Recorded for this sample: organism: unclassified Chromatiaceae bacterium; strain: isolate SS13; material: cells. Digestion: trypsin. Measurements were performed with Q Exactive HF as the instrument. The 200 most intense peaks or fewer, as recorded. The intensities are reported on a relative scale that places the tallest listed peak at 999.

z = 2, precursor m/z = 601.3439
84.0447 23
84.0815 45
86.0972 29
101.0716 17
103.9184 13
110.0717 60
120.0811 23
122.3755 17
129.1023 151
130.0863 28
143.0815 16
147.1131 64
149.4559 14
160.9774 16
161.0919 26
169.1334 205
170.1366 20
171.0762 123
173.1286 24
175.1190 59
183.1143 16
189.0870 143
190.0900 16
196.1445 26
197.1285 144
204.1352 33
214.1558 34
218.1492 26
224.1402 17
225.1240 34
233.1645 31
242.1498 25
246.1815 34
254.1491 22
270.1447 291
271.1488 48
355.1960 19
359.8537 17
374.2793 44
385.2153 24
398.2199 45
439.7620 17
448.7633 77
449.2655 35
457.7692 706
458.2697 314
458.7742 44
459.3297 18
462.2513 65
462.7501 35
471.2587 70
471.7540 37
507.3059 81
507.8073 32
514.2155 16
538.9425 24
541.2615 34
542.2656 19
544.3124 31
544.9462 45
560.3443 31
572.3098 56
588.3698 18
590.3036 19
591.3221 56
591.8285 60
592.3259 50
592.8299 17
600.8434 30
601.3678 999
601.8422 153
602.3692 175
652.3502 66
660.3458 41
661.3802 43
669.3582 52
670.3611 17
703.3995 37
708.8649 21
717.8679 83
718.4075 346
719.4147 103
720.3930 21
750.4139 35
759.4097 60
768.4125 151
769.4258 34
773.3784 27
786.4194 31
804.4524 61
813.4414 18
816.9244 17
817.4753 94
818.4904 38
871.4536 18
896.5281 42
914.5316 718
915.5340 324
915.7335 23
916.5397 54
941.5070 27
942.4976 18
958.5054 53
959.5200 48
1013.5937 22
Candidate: STVPVGTADKVK, probability 99%
Modifications: none; Formula: C52H92N14O18; Theoretical neutral mass: 1200.6714 Da; Precursor mass error: +1.5 ppm; Cleavages seen: 9 of 11; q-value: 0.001; Order not fixed by the main ion series: S1-T2, A8-D9
Marked peaks: 147.11 -> y1 +K; 246.18 -> y2 +V; 374.28 -> y3 +K; 560.34 -> y5 +AD; 661.38 -> y6 +T; 718.41 -> y7 +G; 817.48 -> y8 +V; 914.53 -> y9 +P; 457.77 -> y9 2+; 1013.59 -> y10 +V; 507.31 -> y10 2+; 189.09 -> b2 +ST; 385.22 -> b4 +VP; 129.10 -> y1-H2O; 130.09 -> y1-NH3; 896.53 -> y9-H2O; 448.76 -> y9-H2O 2+; 171.08 -> b2-H2O; 270.14 -> b3-H2O; 161.09 -> a2; 169.13 -> VP-CO internal; 197.13 -> VP internal; 254.15 -> PVG internal; 355.20 -> PVGT internal; 541.26 -> PVGTAD internal; 84.08 -> K-NH3 immonium; 170.14 -> VP-CO internal isotope; 190.09 -> b2 isotope; 271.15 -> b3-H2O isotope; 449.27 -> y9-H2O 2+ isotope; 458.27 -> y9 2+ isotope; 458.77 -> y9 2+ 2nd isotope; 507.81 -> y10 2+ isotope; 542.27 -> PVGTAD internal isotope; 719.41 -> y7 isotope; 915.53 -> y9 isotope; 916.54 -> y9 2nd isotope